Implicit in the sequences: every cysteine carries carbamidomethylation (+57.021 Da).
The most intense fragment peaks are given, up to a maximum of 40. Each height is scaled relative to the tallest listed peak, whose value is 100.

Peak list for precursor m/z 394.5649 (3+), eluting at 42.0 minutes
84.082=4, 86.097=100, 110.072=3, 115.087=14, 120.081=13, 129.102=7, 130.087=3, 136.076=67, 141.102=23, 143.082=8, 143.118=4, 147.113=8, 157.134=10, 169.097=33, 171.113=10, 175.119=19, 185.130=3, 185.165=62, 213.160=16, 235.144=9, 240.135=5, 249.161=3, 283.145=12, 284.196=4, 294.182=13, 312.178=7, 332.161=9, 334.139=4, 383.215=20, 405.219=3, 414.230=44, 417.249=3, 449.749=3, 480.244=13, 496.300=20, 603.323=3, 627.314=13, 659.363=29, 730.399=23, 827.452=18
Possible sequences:
- LVAAPAYLAHR (confidence 0.99)
PTMs: none
Elemental formula: C55H88N16O13
Monoisotopic mass: 1180.6717 Da
Error: +1.0 ppm
Source protein: Transcriptional regulator, LysR family (Pden_0231, A1AYK1)
Residues: 163-173
Protein's organism: Paracoccus denitrificans
Identified fragments:
84.082=4 = unassigned, 86.097=100 = immonium L/I, 110.072=3 = immonium H, 115.087=14 = internal-AA-CO, 120.081=13 = unassigned, 129.102=7 = unassigned, 130.087=3 = unassigned, 136.076=67 = immonium Y, 141.102=23 = internal-AP-CO, 143.082=8 = internal-AA, 143.118=4 = internal-VA-CO, 147.113=8 = unassigned, 157.134=10 = internal-LA-CO, 169.097=33 = internal-AP, 171.113=10 = internal-VA, 175.119=19 = y(1), 185.130=3 = internal-LA, 185.165=62 = a(2), 213.160=16 = b(2), 235.144=9 = unassigned, 240.135=5 = internal-AAP, 249.161=3 = unassigned, 283.145=12 = unassigned, 284.196=4 = b(3), 294.182=13 = unassigned, 312.178=7 = y(2), 332.161=9 = internal-PAY, 334.139=4 = unassigned, 383.215=20 = y(3), 405.219=3 = unassigned, 414.230=44 = y(7)++, 417.249=3 = unassigned, 449.749=3 = y(8)++, 480.244=13 = unassigned, 496.300=20 = y(4), 603.323=3 = unassigned, 627.314=13 = unassigned, 659.363=29 = y(5), 730.399=23 = y(6), 827.452=18 = y(7)

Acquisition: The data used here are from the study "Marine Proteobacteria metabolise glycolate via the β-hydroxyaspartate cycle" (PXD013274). Taxonomy: Paracoccus denitrificans PD1222. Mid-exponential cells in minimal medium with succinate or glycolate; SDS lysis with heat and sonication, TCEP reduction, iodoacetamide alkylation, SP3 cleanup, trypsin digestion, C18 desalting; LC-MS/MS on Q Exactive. The sample: strain: PD1222; material: cells; time: mid-exponential phase; extract: SDS lysate, tryptic peptides (SP3). The enzyme used for digestion was trypsin. Data acquired on Q Exactive.